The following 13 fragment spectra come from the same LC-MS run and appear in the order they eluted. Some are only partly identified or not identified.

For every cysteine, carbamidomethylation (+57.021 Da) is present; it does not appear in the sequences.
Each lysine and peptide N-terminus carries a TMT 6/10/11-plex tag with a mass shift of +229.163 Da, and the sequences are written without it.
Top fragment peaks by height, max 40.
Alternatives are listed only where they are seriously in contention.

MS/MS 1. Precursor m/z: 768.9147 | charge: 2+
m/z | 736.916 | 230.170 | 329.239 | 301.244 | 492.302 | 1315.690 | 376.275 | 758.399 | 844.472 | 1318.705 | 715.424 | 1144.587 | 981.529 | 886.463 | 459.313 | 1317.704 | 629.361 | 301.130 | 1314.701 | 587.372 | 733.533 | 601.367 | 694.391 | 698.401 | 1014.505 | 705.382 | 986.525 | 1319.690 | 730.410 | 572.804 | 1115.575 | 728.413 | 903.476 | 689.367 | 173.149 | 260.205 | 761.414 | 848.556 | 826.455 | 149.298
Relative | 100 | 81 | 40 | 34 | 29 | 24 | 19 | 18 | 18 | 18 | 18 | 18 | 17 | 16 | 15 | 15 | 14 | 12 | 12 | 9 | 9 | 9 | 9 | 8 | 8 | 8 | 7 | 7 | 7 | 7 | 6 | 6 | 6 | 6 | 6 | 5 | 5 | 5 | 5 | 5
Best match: VYHEQQM[+15.9949]K
Match confidence: 99%
Mass error: -1.5 ppm
From protein: Telomere-associated protein RIF1 (Rif1, Q6PR54)
Residues: 2308-2315
Protein's organism: Mus musculus
Residues the ladder does not order: Q6-M7
Matched peaks:
230.170	cleaved tag
301.244	a1
329.239	b1
376.275	y1
459.313	y2-CH4SO
492.302	b2
587.372	y3-CH4SO
601.367	a3
629.361	b3
730.410	a4
736.916	parent-CH4SO++
758.399	b4
761.414	y4-H2O
844.472	y5-CH4SO
886.463	b5
981.529	y6-CH4SO
1144.587	y7-CH4SO

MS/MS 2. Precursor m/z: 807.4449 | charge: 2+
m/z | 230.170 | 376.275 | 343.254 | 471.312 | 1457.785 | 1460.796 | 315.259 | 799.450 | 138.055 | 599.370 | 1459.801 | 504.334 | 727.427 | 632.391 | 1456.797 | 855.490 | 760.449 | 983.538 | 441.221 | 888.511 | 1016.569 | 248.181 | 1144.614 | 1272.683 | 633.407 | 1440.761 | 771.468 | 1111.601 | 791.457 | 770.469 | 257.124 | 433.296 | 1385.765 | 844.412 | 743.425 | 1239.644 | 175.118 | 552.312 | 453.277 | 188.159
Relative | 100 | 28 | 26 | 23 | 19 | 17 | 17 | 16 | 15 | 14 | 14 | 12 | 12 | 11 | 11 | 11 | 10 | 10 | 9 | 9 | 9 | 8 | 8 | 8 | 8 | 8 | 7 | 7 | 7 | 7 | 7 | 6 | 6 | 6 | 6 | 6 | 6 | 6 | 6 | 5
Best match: NHAYEHSLGK
Match confidence: 90%
Mass error: +1.6 ppm
From protein: Perilipin-3 (Plin3, Q9DBG5)
Residues: 252-261
Protein's organism: Mus musculus
Residues the ladder does not order: N1-A3, Y4-E5, S7-L8
Matched peaks:
230.170	cleaved tag
376.275	y1
433.296	y2
453.277	a2
552.312	b3
633.407	y4
770.469	y5
844.412	b5

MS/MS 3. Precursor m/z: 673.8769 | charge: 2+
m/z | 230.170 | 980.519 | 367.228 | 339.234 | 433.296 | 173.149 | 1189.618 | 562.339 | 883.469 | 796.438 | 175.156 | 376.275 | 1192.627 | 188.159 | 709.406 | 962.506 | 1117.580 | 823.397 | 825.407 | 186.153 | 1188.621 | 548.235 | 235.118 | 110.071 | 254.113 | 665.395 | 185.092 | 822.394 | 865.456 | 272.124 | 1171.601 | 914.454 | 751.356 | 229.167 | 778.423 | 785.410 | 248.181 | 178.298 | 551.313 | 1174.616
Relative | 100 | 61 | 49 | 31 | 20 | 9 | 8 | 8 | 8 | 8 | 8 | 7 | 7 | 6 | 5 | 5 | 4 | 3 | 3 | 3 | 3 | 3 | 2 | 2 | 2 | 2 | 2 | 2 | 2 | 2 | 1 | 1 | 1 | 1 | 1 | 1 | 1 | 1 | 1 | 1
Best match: HPSSFEGK
Match confidence: 99%
Mass error: -0.3 ppm
From protein: Lathosterol oxidase (Sc5d, O88822)
Residues: 256-263
Protein's organism: Mus musculus
Residues the ladder does not order: none
Matched peaks:
110.071	imm(H)
185.092	internal PS
230.170	cleaved tag
254.113	internal PSS-H2O
272.124	internal PSS
339.234	a1
367.228	b1
376.275	y1
433.296	y2
548.235	internal PSSFE
551.313	b3
562.339	y3
709.406	y4
778.423	y5-H2O
785.410	b5
796.438	y5
865.456	y6-H2O
883.469	y6
914.454	b6
962.506	y7-H2O
980.519	y7

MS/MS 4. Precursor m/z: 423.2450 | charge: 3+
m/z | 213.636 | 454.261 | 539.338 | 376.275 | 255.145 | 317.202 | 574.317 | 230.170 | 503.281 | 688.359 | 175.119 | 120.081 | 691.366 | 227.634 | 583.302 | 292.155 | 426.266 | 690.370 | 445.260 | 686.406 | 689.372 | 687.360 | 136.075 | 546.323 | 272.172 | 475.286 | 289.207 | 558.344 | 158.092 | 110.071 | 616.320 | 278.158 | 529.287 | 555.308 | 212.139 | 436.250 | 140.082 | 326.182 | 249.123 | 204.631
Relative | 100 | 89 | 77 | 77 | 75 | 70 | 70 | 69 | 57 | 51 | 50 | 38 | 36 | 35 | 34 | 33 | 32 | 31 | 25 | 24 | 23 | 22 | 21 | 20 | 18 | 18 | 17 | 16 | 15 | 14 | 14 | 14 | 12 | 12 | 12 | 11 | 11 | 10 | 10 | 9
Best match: none found

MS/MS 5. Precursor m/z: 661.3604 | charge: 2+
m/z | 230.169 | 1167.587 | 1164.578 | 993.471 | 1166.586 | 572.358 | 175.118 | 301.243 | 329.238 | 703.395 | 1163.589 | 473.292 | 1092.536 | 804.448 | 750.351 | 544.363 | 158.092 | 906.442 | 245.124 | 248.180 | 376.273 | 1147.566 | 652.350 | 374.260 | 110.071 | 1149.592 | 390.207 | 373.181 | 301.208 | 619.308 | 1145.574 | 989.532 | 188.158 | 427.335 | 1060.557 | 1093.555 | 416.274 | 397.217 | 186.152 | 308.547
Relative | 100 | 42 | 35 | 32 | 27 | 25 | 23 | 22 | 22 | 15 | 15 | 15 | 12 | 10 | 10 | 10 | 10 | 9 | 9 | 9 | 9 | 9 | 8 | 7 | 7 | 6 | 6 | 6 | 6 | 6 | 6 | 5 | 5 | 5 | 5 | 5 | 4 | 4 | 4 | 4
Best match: VSGVMTQGASR
Match confidence: 99%
Mass error: +3.0 ppm
Residues the ladder does not order: none
Matched peaks:
158.092	y1-NH3
175.118	y1
230.169	cleaved tag
245.124	y2-NH3
301.243	a1
329.238	b1
373.181	y4-NH3
390.207	y4
416.274	b2
473.292	b3
544.363	a4
572.358	b4
619.308	y6
652.350	parent-H2O++
703.395	b5
750.351	y7
804.448	b6
906.442	y9
989.532	b8
993.471	y10
1060.557	b9

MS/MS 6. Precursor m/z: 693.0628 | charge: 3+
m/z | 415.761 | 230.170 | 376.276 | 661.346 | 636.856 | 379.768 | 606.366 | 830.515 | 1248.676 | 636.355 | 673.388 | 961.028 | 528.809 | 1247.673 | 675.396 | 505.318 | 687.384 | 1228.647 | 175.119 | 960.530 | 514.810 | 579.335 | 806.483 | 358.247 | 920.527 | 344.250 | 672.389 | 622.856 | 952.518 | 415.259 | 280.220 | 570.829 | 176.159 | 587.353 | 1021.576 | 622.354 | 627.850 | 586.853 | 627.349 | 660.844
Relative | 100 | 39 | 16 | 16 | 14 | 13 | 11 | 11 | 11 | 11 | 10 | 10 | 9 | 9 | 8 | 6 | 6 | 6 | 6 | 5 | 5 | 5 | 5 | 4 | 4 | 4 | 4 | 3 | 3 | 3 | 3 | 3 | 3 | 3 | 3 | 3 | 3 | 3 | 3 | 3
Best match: KQDPETNLSTEK
Match confidence: 99%
Mass error: -0.3 ppm
From protein: Kinesin-like protein KIF1B (Kif1b, Q60575)
Residues: 229-240
Protein's organism: Mus musculus
Residues the ladder does not order: K1-Q2, P4-E5, L8-S9
Matched peaks:
230.170	cleaved tag
358.247	b2++
376.276	y1
415.761	b3++
505.318	y2
528.809	b5++
579.335	b6++
606.366	y3
627.349	b7-H2O++
627.850	b7-H2O++ iso1
636.355	b7++
636.856	b7++ iso1
687.384	parent-NH3+++
806.483	y5
830.515	b3
920.527	y6
1021.576	y7
1247.673	y9
1248.676	y9 iso1

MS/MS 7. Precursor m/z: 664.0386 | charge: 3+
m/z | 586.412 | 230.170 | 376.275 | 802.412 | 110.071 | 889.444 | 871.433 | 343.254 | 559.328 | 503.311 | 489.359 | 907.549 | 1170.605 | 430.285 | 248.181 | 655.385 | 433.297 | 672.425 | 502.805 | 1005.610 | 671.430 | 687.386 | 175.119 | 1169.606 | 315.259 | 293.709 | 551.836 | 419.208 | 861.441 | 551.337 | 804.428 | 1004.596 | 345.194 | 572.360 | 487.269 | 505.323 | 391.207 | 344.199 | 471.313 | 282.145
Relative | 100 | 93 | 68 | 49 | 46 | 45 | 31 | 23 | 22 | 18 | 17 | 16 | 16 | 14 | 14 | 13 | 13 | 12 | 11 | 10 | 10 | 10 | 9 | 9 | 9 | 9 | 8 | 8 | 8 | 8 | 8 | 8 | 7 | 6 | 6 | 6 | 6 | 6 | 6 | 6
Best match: LSEQDSPPPSHPLK
Match confidence: 99%
Mass error: +0.1 ppm
From protein: Ubiquitin carboxyl-terminal hydrolase 20 (Usp20, Q8C6M1)
Residues: 107-120
Protein's organism: Mus musculus
Residues the ladder does not order: P9-H11
Matched peaks:
110.071	imm(H)
230.170	cleaved tag
282.145	internal SPP
293.709	y3++
315.259	a1
343.254	b1
376.275	y1
430.285	b2
489.359	y2
502.805	y7++
551.337	y8++
551.836	y8++ iso1
559.328	b3
586.412	y3
687.386	b4
802.412	b5
871.433	b6-H2O
889.444	b6
907.549	y6

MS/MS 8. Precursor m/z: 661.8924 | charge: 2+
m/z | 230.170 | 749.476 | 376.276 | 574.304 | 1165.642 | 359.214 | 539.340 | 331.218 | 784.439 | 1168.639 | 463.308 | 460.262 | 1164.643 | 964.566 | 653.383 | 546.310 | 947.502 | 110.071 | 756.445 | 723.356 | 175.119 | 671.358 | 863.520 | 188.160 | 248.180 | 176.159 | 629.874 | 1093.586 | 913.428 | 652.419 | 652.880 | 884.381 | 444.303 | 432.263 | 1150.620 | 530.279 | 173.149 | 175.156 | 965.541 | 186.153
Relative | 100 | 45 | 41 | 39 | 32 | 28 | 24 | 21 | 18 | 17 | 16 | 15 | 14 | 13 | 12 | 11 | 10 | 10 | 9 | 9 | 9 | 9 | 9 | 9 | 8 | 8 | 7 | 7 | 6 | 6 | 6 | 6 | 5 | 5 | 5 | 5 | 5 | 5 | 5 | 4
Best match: ETNPLYK
Match confidence: 99%
Mass error: +4.2 ppm
Residues the ladder does not order: none
Matched peaks:
230.170	cleaved tag
331.218	a1
359.214	b1
376.276	y1
432.263	y5++
460.262	b2
539.340	y2
546.310	a3
574.304	b3
652.419	y3
652.880	parent-H2O++
653.383	parent-NH3++
671.358	b4
749.476	y4
756.445	a5
784.439	b5
863.520	y5
947.502	b6
964.566	y6

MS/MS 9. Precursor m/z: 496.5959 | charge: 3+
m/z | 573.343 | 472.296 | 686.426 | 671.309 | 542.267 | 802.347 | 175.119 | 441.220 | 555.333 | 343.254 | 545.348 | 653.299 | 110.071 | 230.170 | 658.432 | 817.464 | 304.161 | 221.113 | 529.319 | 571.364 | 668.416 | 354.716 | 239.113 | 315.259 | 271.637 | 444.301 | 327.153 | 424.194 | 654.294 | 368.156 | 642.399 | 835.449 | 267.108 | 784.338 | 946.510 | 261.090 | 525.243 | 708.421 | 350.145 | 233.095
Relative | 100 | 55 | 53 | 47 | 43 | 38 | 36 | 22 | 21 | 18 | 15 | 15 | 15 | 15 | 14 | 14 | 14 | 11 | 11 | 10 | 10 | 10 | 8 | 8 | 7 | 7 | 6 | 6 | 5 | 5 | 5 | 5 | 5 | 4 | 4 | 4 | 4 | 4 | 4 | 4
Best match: LETLMETHER
Match confidence: 99%
Mass error: +0.4 ppm
Residues the ladder does not order: none
Matched peaks:
110.071	imm(H)
175.119	y1
221.113	y3++
230.170	cleaved tag
233.095	internal ME-CO
239.113	internal TH
261.090	internal ME
267.108	internal HE
271.637	y4++
304.161	y2
315.259	a1
327.153	y5-H2O++
343.254	b1
350.145	internal ETH-H2O
368.156	internal ETH
424.194	y3-NH3
441.220	y3
444.301	a2
472.296	b2
525.243	y4-NH3
542.267	y4
545.348	a3
555.333	b3-H2O
573.343	b3
653.299	y5-H2O
658.432	a4
668.416	b4-H2O
671.309	y5
686.426	b4
784.338	y6-H2O
802.347	y6
817.464	b5
946.510	b6

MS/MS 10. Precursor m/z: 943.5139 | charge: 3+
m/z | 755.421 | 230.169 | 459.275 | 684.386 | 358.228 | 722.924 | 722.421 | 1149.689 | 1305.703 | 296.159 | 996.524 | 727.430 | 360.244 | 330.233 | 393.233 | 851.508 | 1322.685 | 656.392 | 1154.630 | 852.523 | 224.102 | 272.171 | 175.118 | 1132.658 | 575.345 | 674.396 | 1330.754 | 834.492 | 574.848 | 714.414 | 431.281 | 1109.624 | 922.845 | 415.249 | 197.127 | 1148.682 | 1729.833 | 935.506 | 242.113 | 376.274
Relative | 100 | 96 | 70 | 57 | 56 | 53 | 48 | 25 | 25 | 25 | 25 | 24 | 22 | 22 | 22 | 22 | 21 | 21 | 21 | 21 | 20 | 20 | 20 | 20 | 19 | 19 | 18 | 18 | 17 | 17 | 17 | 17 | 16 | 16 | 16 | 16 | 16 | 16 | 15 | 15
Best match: QTPQAPSGLM[+15.9949]EPPTPVTPVVQRPR
Match confidence: 90%
Mass error: -0.7 ppm
From protein: Synapsin-3 (Syn3, Q8JZP2)
Residues: 69-92
Protein's organism: Mus musculus
Residues the ladder does not order: P3-Q4, P6-G8, M10-E11, P12-T14, P15-T17, P18-R22
Matched peaks:
175.118	y1
197.127	internal PV
224.102	internal PSG-H2O
230.169	cleaved tag
242.113	internal PSG
272.171	y2
296.159	internal PPT
330.233	a1
358.228	b1
431.281	a2
459.275	b2
574.848	y10++
575.345	y10++ iso1
656.392	a4
684.386	b4
722.421	y13++
722.924	y13++ iso1
727.430	a5
755.421	b5
834.492	y7-NH3
851.508	y7
996.524	b8
1109.624	b9
1148.682	y10

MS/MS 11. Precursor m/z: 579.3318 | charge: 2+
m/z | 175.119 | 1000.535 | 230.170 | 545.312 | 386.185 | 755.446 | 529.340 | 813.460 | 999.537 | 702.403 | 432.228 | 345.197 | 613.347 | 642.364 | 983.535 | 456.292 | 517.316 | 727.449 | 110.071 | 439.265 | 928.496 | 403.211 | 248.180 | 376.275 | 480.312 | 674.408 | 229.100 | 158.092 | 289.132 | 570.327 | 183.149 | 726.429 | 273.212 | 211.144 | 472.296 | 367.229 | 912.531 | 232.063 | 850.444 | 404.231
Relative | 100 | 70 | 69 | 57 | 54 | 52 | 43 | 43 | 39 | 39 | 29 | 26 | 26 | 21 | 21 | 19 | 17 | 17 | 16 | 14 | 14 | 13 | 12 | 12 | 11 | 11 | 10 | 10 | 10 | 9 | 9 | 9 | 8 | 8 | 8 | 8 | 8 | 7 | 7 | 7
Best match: DSLPLPMR
Match confidence: 99%
Mass error: +1.1 ppm
From protein: G-protein-signaling modulator 1 (Gpsm1, Q6IR34)
Residues: 441-448
Protein's organism: Mus musculus
Residues the ladder does not order: P6-M7
Matched peaks:
158.092	y1-NH3
175.119	y1
183.149	internal LP-CO
211.144	internal LP
229.100	internal PM
230.170	cleaved tag
289.132	y2-NH3
345.197	b1
386.185	y3-NH3
403.211	y3
404.231	a2
432.228	b2
517.316	a3
545.312	b3
570.327	parent-H2O++
613.347	y5
642.364	b4
726.429	y6
727.449	a5
755.446	b5
813.460	y7
983.535	b7

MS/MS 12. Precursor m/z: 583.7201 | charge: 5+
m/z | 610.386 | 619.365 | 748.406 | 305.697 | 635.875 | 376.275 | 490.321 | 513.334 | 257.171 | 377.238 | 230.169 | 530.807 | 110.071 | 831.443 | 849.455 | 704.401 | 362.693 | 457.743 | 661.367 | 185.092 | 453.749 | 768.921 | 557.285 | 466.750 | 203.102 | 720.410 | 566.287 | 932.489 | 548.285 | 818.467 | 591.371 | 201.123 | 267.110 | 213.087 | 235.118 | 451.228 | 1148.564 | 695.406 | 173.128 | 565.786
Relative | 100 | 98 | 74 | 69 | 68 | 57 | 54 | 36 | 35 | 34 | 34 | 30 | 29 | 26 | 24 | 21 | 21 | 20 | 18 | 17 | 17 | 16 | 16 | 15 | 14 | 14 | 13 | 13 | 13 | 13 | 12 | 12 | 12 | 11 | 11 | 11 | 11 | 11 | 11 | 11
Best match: FLEETTESLVEHPIHAELPHK
Match confidence: 99%
Mass error: -0.0 ppm
From protein: MKIAA3013 protein (Scaf11, Q6ZPE9)
Residues: 736-756
Protein's organism: Mus musculus
Residues the ladder does not order: T6-L9, P13-I14, H15-L18
Matched peaks:
110.071	imm(H)
173.128	internal SL-CO
185.092	internal TT-H2O
201.123	internal SL
203.102	internal TT
230.169	cleaved tag
235.118	internal HP
257.171	y2++
267.110	internal EH
305.697	y3++
376.275	y1
377.238	b1
451.228	internal IHAE
490.321	b2
513.334	y2
530.807	y7++
548.285	internal PIHAE
591.371	a3
610.386	y3
619.365	b3
635.875	y9++
661.367	internal PIHAEL
695.406	y10-H2O++
704.401	y10++
720.410	a4
748.406	b4
768.921	y11++
818.467	y12++
831.443	b5-H2O
849.455	b5
932.489	b6-H2O
1148.564	b8-H2O

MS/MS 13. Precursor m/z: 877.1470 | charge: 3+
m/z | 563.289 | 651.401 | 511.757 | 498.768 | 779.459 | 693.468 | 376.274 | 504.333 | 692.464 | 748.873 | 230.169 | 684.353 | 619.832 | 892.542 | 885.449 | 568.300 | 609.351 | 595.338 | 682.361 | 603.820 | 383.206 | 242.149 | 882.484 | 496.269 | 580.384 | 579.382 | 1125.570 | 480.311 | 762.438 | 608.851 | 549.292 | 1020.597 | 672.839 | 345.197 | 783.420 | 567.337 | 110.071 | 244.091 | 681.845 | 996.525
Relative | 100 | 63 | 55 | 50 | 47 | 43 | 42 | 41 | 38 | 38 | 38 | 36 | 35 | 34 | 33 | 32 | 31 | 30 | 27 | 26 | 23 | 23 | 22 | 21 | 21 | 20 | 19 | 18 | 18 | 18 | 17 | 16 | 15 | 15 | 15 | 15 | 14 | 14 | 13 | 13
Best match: EHVSTVNELEELQLQFQK
Match confidence: 99%
Mass error: +1.0 ppm
From protein: GRIP and coiled-coil domain-containing protein 2 (Gcc2, Q8CHG3)
Residues: 1108-1125
Protein's organism: Mus musculus
Residues the ladder does not order: E1-H2, S4-T5
Matched peaks:
110.071	imm(H)
230.169	cleaved tag
242.149	internal LQ
244.091	internal NE
376.274	y1
383.206	b5-H2O++
496.269	b2
498.768	b7++
504.333	y2
563.289	b8++
595.338	b3
619.832	b9++
651.401	y3
684.353	b10++
748.873	b11++
762.438	y4-NH3
779.459	y4
783.420	b5
882.484	b6
892.542	y5
996.525	b7
1020.597	y6
1125.570	b8

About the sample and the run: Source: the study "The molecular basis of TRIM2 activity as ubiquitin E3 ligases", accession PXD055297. Species in the dataset: Homo sapiens and Mus musculus. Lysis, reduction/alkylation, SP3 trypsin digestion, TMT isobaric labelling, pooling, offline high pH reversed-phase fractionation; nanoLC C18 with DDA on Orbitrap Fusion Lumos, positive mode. Experimental condition: method: TMT isobaric labelling, high pH reversed-phase fractionation, nanoLC-MS/MS DDA; fraction: fraction 11. Proteins were digested with trypsin. Note that fragmentation was by HCD.